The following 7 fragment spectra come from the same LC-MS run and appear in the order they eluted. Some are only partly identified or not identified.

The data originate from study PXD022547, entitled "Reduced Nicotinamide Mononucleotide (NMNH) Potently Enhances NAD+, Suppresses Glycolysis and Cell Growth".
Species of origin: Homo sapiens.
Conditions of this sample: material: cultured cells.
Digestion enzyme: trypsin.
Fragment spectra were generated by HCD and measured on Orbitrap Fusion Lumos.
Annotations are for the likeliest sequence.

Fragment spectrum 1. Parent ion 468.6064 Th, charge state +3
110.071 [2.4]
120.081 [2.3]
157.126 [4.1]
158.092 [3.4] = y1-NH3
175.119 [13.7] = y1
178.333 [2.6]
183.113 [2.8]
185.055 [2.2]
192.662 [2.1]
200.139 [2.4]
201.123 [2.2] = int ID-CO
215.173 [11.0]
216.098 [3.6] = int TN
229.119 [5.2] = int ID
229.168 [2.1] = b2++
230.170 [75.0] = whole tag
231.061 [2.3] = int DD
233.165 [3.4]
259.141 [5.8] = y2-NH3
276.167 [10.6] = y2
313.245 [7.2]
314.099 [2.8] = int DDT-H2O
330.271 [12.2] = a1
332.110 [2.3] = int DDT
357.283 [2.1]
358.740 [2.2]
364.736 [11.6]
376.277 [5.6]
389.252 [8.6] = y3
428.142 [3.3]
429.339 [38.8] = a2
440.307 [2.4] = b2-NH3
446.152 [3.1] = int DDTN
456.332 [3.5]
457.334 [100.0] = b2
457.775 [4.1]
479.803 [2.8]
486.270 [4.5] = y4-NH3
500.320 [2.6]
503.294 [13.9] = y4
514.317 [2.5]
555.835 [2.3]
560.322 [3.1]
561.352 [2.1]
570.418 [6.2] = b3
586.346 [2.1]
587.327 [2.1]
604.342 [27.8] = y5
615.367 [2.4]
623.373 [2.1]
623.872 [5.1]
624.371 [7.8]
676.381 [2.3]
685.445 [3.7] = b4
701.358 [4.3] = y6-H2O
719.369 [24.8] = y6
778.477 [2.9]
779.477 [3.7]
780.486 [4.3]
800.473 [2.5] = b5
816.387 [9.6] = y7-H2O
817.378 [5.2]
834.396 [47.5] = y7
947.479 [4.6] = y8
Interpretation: K(tmt)VIDDTNITR
Estimated confidence: 0.90
Other candidates: (tmt)-KVIDDTNITR, probability 0.05
Same sequence; the site is what is uncertain.
Chemical formula: C57[13C]4H107N16[15N]O20; Calculated monoisotopic mass: 1402.7983 Da; Explained intensity: 77%; Measured neutral mass: 1402.797 Da

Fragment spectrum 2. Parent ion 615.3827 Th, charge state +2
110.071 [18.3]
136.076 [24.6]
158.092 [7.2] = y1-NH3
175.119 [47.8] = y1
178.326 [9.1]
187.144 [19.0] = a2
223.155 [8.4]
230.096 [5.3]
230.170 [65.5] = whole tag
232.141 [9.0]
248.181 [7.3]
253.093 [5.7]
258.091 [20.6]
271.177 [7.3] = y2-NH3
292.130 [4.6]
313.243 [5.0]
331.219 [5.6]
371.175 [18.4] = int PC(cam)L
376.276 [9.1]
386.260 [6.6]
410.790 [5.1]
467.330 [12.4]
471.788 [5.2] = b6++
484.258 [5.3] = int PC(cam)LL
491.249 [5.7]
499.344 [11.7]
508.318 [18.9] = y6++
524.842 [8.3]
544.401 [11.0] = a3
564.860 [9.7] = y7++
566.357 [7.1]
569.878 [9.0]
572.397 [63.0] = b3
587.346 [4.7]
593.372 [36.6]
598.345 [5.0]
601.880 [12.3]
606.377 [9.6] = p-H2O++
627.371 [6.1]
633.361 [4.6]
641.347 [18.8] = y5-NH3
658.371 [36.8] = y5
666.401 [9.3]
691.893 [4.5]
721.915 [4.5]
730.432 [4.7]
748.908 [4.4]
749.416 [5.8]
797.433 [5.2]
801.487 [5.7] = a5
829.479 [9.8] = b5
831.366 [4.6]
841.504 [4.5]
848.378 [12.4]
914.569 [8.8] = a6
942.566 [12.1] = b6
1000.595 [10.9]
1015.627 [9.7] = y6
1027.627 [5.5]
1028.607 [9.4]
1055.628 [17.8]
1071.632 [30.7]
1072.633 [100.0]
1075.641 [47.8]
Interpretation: TLK(tmt)PC(cam)LLR
Estimated confidence: 0.99
Chemical formula: C52[13C]4H101N14[15N]O13S; Calculated monoisotopic mass: 1228.7529 Da; Explained intensity: 41%; Measured neutral mass: 1228.751 Da

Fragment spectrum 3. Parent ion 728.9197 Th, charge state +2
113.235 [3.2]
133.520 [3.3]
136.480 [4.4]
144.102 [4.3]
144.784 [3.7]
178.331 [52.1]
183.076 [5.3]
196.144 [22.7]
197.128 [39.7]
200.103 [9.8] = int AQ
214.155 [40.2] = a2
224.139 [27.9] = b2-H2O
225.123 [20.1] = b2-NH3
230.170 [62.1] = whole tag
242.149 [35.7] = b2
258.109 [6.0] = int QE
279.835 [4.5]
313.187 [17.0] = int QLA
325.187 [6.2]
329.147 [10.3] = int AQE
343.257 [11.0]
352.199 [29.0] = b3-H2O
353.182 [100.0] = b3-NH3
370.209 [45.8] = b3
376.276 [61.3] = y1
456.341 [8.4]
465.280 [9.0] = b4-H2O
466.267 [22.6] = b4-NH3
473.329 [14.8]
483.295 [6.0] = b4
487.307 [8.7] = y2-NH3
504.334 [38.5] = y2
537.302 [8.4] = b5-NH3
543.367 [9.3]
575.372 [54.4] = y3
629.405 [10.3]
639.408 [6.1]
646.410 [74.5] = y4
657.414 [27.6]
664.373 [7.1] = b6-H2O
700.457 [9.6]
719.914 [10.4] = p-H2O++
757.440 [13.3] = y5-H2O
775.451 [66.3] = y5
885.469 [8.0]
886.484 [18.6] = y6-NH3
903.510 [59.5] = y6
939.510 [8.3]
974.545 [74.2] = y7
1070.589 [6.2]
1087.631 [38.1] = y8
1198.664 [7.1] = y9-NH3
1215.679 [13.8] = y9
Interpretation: QLQLAQEAAQK(tmt)
Estimated confidence: 0.99
Chemical formula: C60[13C]4H110N17[15N]O20; Calculated monoisotopic mass: 1455.8248 Da; Explained intensity: 79%; Measured neutral mass: 1455.825 Da

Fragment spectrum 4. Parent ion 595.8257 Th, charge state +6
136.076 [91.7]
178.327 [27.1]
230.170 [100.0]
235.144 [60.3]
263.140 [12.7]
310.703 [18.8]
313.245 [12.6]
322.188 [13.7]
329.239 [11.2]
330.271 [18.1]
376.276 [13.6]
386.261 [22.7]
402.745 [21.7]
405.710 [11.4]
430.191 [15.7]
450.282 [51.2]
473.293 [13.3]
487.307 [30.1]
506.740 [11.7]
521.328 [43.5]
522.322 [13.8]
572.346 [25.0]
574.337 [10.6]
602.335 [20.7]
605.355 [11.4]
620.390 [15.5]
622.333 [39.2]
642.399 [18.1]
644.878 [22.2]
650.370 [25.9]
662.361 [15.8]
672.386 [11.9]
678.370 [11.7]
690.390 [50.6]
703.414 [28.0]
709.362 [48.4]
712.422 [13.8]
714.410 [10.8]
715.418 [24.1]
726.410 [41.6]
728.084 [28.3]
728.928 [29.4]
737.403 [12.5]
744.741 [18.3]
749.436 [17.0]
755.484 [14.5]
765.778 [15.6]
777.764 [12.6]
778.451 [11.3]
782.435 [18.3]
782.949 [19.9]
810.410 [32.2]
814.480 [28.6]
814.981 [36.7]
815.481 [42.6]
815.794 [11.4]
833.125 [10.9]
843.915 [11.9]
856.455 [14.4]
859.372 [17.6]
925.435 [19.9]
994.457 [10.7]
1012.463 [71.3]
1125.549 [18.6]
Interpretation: not identified
Measured neutral mass: 3568.911 Da

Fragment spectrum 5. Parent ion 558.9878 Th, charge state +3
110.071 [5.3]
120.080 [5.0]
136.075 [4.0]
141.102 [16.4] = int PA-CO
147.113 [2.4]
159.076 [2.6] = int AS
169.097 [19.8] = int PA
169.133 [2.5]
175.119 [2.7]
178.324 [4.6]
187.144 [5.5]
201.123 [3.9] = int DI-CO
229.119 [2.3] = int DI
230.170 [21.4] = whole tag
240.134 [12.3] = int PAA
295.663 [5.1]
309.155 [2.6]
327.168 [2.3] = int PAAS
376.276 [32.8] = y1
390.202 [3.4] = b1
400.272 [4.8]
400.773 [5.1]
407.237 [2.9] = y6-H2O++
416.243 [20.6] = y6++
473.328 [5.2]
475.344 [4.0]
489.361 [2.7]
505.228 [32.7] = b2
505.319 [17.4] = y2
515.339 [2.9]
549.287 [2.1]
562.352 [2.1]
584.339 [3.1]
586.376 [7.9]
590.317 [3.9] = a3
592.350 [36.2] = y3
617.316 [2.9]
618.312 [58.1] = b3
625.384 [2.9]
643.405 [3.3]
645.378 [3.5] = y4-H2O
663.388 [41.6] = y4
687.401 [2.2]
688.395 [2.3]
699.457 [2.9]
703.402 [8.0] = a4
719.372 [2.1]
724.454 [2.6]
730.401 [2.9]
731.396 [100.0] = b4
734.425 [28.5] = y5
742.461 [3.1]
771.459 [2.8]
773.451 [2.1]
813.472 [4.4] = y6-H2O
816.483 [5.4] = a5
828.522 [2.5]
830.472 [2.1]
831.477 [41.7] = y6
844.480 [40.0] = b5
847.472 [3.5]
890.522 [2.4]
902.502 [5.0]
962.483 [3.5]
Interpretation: (tmt)-C(cam)DILIPAASEK(tmt)
Estimated confidence: 0.99
Chemical formula: C68[13C]8H129N15[15N]2O22S; Calculated monoisotopic mass: 1673.9428 Da; Explained intensity: 81%; Measured neutral mass: 1673.942 Da; Termini: one end was not made by the enzyme

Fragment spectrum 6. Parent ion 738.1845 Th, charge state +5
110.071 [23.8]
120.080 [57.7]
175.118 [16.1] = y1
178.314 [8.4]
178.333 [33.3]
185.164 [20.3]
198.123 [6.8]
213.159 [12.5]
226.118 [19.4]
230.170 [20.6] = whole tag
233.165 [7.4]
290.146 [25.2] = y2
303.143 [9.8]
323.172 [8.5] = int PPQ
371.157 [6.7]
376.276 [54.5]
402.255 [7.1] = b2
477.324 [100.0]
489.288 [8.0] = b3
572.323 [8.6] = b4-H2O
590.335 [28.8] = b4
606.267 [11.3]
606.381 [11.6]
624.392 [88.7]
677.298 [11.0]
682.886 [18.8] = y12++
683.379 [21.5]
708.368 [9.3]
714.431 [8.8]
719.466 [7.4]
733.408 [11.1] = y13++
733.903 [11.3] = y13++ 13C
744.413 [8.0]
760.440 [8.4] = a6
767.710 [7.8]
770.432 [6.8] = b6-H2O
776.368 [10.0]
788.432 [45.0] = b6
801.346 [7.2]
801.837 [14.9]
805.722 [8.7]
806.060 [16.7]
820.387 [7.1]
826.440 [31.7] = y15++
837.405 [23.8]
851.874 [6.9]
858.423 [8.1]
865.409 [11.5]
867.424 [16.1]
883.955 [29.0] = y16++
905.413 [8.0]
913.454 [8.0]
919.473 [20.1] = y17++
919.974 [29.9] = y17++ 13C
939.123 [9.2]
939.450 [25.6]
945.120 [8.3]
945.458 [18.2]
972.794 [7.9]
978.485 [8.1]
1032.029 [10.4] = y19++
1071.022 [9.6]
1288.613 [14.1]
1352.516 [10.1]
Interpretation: (tmt)-TASTPTPPQTGGGLEPQAN(deam)GETPQVAVIVRPDDR
Estimated confidence: 0.90
Chemical formula: C154[13C]4H257N44[15N]O56; Calculated monoisotopic mass: 3685.8750 Da; Explained intensity: 30%; Measured neutral mass: 3685.886 Da

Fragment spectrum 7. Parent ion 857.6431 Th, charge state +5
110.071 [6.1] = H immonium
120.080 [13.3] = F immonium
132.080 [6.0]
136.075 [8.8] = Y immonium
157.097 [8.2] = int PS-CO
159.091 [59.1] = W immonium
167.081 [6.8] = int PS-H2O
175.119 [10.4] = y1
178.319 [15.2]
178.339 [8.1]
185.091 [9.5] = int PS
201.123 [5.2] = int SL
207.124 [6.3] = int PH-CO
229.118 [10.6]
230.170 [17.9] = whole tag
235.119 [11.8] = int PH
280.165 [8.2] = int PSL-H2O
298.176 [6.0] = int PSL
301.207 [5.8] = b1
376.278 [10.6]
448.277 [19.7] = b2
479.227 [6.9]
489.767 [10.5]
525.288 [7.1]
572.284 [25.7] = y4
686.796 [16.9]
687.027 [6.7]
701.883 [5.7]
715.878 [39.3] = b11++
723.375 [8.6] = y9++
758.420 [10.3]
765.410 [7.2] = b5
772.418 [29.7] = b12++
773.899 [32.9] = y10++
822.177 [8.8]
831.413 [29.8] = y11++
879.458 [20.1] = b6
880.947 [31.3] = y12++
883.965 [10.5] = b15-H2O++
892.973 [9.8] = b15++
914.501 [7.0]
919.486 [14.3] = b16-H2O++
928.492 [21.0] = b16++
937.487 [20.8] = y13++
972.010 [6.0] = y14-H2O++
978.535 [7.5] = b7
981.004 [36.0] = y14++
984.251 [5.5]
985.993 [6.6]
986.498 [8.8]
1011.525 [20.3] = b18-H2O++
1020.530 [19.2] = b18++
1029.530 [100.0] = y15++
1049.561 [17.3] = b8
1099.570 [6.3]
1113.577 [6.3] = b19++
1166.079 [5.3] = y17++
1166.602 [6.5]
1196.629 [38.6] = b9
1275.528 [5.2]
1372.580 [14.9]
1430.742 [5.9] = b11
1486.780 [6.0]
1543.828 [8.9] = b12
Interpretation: (tmt)-AFPYGNVAFPHLPGSAPSWPSLVDTSK(tmt)QWDYYAR as its M+1 isotope
Estimated confidence: 0.99
Chemical formula: C197[13C]8H290N46[15N]2O53; Calculated monoisotopic mass: 4282.1682 Da; Explained intensity: 80%; Measured neutral mass: 4283.179 Da (M+1 peak)